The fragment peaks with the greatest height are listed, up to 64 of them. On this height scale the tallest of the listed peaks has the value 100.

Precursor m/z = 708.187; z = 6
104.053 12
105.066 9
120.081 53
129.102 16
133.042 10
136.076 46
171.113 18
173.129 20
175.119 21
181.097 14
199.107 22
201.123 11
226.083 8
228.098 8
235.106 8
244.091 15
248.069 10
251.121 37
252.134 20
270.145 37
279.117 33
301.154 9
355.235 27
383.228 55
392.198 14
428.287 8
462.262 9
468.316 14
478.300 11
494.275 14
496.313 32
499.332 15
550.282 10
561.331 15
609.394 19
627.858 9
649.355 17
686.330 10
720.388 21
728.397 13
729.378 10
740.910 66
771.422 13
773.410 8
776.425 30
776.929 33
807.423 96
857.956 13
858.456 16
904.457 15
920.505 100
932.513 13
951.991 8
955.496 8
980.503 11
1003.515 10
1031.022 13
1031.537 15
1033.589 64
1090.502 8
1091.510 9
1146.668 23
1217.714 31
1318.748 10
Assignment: MFIIDKVDGDVC[Carbamidomethyl]SLNEFSITGSTYAPEGEVLKNDKPVR
Confidence in the match: fairly high, 90%
Chemical formula: C186H295N47O62S2
Share of listed intensity explained: 34%
Observed mass: 4243.078 Da
Order taken from the database: M1-F2, I4-I19, S22-T23, P26-E27, G28-K32, N33-D34, K35-V37
Peak labels: imm(M) (104.053), imm(F) (120.081), imm(C(cam)) (133.042), imm(Y) (136.076), y1 (175.119), a2 (251.121), b2 (279.117), b3 (392.198), y13^3 (494.275), y4 (499.332), y11^2 (627.858), y6 (728.397), y13^2 (740.910), y14^2 (776.425), y14^2 M+1 (776.929), y15^2 (857.956), y15^2 M+1 (858.456), y17^2 (951.991), y18^2 (980.503), y19^2 (1031.022)

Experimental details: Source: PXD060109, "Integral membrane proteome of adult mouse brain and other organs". Sample species: Mus musculus. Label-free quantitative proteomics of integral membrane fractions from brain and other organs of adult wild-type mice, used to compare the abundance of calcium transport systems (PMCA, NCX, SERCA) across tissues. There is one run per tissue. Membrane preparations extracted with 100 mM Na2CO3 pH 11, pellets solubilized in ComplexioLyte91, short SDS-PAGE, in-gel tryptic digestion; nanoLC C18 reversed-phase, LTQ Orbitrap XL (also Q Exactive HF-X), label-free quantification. The proteins underwent trypsin digestion.